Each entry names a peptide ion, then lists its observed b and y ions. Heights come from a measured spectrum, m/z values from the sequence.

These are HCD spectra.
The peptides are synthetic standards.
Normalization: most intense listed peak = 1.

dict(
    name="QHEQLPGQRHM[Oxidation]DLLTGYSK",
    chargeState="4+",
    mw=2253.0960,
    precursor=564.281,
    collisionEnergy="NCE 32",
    Mz=[147.113,199.108,234.145,262.117,266.125,278.142,395.167,397.208,454.230,522.258,523.226,540.272,555.277,636.310,668.361,679.823,732.867,733.363,761.378,781.445,809.904,866.446,896.472],
    height=[0.262,0.071,0.333,0.071,0.119,0.071,0.190,0.119,0.357,0.048,0.286,0.452,1.000,0.143,0.452,0.071,0.119,0.071,0.357,0.167,0.905,0.095,0.095],
    assignment=["y1+","y3++","y2+","b4++","b2+","y5++","b3+","y3+","y4+","y9++","b4+","y14+++","y5+","b5+","y6+","b11++","y12++","b6+","y13++","y7+","y14++","y15++","y8+"]
)

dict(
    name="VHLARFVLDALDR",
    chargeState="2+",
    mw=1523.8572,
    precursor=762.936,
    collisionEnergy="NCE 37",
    Mz=[175.119,237.135,290.146,350.219,421.256,474.267,526.306,561.825,577.357,588.330,589.294,644.872,702.378,713.402,724.425,801.446,823.494,948.515,1051.605,1122.642,1235.726,1350.753],
    height=[0.940,0.630,0.070,0.300,0.050,1.000,0.120,0.050,0.120,0.050,0.060,0.100,0.120,0.040,0.050,0.070,0.070,0.200,0.810,0.090,0.070,0.290],
    assignment=["y1+","b2+","y2+","b3+","b4+","y4+","b9++","b10++","b5+","y10++","y5+","y11++","y6+","y12++","b6+","y7+","b7+","y8+","b9+","b10+","b11+","b12+"]
)

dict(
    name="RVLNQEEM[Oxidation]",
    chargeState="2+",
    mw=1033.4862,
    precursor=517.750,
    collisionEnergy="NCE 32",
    Mz=[166.053,242.156,256.177,295.096,306.185,369.261,370.706,424.138,483.304,552.197,611.362,666.240,740.405,869.448],
    height=[1.000,0.020,0.140,0.140,0.030,0.360,0.020,0.010,0.340,0.010,0.390,0.010,0.650,0.610],
    assignment=["y1+","b4++","b2+","y2+","b5++","b3+","b6++","y3+","b4+","y4+","b5+","y5+","b6+","b7+"]
)

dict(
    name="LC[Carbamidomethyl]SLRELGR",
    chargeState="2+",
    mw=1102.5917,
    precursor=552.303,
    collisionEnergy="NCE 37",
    Mz=[175.119,232.140,274.122,315.688,345.224,361.154,372.230,380.195,415.746,474.267,495.761,630.339,759.382,830.484,872.466,929.487,990.515],
    height=[1.000,0.170,0.352,0.057,0.511,0.148,0.114,0.023,0.227,0.330,0.239,0.148,0.227,0.057,0.102,0.273,0.023],
    assignment=["y1+","y2+","b2+","y5++","y3+","b3+","y6++","b6++","y7++","y4+","y8++","b5+","b6+","y7+","b7+","b8+","y8+"]
)

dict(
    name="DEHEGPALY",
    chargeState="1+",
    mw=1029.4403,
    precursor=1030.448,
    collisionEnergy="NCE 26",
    Mz=[295.165,382.136,463.255,511.178,520.277,568.200,649.319,665.253,736.290,786.378,849.374,915.421],
    height=[0.030,0.280,0.080,0.730,0.110,0.530,0.130,0.050,0.570,0.370,1.000,0.140],
    assignment=["y2+","b3+","y4+","b4+","y5+","b5+","y6+","b6+","b7+","y7+","b8+","y8+"]
)